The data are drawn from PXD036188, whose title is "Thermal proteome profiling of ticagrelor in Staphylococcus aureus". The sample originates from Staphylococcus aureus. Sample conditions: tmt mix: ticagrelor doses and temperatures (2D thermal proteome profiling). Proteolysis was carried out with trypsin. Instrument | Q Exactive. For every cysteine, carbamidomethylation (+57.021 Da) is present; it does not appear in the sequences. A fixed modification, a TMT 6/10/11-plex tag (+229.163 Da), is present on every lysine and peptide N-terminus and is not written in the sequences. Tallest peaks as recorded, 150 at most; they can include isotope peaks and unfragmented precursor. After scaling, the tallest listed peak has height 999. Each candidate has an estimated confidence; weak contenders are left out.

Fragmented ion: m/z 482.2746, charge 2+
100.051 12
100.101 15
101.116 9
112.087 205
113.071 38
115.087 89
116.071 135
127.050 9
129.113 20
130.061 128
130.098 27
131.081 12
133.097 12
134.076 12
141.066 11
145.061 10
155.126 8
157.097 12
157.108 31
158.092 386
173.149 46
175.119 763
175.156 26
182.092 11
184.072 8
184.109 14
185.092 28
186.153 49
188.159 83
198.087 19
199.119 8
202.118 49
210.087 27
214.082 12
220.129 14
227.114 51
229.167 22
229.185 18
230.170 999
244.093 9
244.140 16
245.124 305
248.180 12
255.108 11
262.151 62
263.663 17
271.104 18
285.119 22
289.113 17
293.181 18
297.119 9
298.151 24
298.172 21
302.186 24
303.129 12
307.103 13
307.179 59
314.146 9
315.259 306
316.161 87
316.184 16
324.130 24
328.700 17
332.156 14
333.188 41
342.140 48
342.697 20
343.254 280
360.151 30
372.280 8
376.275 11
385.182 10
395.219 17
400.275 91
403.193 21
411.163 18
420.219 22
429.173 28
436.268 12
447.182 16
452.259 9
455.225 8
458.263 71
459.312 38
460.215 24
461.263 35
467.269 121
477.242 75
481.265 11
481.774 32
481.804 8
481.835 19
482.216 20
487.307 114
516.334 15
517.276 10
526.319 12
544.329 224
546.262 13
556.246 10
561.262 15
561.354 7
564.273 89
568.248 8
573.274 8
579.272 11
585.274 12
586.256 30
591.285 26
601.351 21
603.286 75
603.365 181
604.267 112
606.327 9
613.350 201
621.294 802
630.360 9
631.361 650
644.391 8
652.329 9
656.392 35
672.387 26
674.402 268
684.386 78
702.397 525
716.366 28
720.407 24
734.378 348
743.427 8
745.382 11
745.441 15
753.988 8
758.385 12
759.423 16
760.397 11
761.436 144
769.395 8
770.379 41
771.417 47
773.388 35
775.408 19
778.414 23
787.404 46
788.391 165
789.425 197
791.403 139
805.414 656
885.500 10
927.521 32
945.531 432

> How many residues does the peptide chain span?
Residue count: 8.

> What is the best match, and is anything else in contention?
IGSGSASR 99%

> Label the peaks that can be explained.
imm(R-NH3) at 112.087 | int. GS-H2O at 127.050 | imm(R) at 129.113 | int. GS at 145.061 | y1-H2O at 157.108 | y1-NH3 at 158.092 | y1 at 175.119 | whole tag at 230.170 | y2-H2O at 244.140 | y2-NH3 at 245.124 | y2 at 262.151 | int. GSGS at 289.113 | int. SGSA at 303.129 | a1 at 315.259 | y3-NH3 at 316.161 | y3 at 333.188 | b1 at 343.254 | a2 at 372.280 | b2 at 400.275 | y4-NH3 at 403.193 | y4 at 420.219 | a3 at 459.312 | y5-NH3 at 460.215 | y5 at 477.242 | b3 at 487.307 | a4 at 516.334 | b4-H2O at 526.319 | b4 at 544.329 | y6-H2O at 546.262 | y6 at 564.273 | y7-H2O at 603.286 | a5 at 603.365 | y7-NH3 at 604.267 | b5-H2O at 613.350 | y7 at 621.294 | b5 at 631.361 | a6 at 674.402 | b6-H2O at 684.386 | b6 at 702.397 | a7 at 761.436 | b7-H2O at 771.417 | b7 at 789.425